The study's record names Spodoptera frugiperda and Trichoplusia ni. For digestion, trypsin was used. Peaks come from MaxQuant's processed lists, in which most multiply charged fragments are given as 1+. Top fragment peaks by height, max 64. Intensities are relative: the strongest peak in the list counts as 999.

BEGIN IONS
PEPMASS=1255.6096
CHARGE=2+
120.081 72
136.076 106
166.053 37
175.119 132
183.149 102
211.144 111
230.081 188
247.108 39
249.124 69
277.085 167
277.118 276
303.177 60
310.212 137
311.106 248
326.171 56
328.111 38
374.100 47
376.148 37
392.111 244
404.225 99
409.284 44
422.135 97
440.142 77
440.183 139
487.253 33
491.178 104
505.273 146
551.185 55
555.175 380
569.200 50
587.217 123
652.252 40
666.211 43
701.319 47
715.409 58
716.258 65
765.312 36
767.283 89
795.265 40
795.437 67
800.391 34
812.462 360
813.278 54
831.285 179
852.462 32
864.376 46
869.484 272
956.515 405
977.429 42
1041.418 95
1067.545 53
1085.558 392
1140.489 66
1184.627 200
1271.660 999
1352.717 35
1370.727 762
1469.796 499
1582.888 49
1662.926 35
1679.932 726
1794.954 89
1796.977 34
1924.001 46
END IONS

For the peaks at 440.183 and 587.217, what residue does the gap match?
Gap 147.034: methionine (M) with oxidation, residue mass 147.035.

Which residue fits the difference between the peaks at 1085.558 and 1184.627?
The gap is 99.069, which matches valine (V), residue mass 99.068.

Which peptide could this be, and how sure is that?
FEYM[Oxidation]EDPIVVSVESGPPLTTQR 99%

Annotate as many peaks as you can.
ion	m/z
imm(F)	120.081
imm(Y)	136.076
y1	175.119
int PI-CO	183.149
int PI	211.144
a2	249.124
int M[Oxidation]E	277.085
b2	277.118
y2	303.177
int PIV	310.212
int YM[Oxidation]	311.106
int DPI	326.171
int M[Oxidation]ED-H2O	374.100
int M[Oxidation]ED	392.111
y3	404.225
b3	440.183
y4	505.273
int YM[Oxidation]ED	555.175
b4-H2O	569.200
b4	587.217
y6	715.409
b5	716.258
b6-CH4SO	767.283
y7-NH3	795.437
y7	812.462
b6-H2O	813.278
b6	831.285
y8-NH3	852.462
y8	869.484
y9	956.515
b8-CH4SO	977.429
b8	1041.418
y10-H2O	1067.545
y10	1085.558
b9	1140.489
y11	1184.627
y12	1271.660
y13-H2O	1352.717
y13	1370.727
y14	1469.796
y15	1582.888
y16	1679.932
y17	1794.954
y18	1924.001

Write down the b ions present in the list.
b2, b3, b4, b5, b6, b8 and b9.

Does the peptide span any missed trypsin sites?
No missed sites.